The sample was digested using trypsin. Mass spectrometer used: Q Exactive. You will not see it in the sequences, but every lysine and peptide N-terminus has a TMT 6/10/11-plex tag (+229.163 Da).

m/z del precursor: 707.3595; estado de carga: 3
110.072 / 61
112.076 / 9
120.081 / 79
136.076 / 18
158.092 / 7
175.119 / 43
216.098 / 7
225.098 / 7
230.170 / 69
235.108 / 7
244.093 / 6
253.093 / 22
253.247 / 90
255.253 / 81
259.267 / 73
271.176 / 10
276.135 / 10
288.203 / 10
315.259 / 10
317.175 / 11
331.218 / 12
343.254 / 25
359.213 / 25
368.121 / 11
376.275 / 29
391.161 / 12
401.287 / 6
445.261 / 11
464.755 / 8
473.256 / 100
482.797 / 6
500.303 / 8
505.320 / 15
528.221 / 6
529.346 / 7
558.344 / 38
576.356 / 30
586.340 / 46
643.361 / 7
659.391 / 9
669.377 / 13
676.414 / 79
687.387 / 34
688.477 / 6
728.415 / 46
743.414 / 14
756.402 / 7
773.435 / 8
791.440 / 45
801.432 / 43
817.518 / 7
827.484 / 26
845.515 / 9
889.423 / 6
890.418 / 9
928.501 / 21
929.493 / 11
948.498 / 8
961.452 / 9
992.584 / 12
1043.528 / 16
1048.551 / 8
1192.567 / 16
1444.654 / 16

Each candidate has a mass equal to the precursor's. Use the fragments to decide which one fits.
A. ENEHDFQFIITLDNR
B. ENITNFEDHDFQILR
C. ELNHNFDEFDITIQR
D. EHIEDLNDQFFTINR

(B)
Matched b and y fragment ions: 3 for A, 17 for B, 3 for C and 2 for D.

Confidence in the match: firm
Peak labels:
| m/z | ion |
|---|---|
| 110.072 | imm. H |
| 120.081 | imm. F |
| 158.092 | y1-NH3 |
| 175.119 | y1 |
| 216.098 | internal TN |
| 225.098 | internal DH-CO |
| 230.170 | tag ion |
| 253.093 | internal DH |
| 271.176 | y2-NH3 |
| 276.135 | internal FQ |
| 288.203 | y2 |
| 331.218 | a1 |
| 359.213 | b1 |
| 368.121 | internal DHD |
| 391.161 | internal NFE |
| 401.287 | y3 |
| 445.261 | a2 |
| 464.755 | y7²⁺ |
| 473.256 | b2 |
| 528.221 | internal HDFQ |
| 529.346 | y4 |
| 558.344 | a3 |
| 586.340 | b3 |
| 659.391 | y5-NH3 |
| 669.377 | b4-H2O |
| 676.414 | y5 |
| 687.387 | b4 |
| 773.435 | y6-H2O |
| 791.440 | y6 |
| 801.432 | b5 |
| 928.501 | y7 |
| 948.498 | b6 |
| 1043.528 | y8 |
| 1192.567 | b8 |
| 1444.654 | b10 |